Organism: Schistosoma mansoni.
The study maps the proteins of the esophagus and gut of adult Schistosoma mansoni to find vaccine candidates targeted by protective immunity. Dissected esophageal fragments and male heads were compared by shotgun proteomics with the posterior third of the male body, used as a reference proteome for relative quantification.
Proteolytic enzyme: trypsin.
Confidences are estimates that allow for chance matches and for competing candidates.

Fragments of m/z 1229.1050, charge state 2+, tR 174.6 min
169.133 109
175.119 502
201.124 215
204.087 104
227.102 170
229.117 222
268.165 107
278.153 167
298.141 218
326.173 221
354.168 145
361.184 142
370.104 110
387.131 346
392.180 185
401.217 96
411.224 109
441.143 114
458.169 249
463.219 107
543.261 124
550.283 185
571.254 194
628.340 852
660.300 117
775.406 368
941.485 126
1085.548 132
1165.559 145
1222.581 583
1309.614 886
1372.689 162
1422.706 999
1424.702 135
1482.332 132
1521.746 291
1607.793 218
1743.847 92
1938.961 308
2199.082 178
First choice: unknown
Neutral mass: 2456.195 Da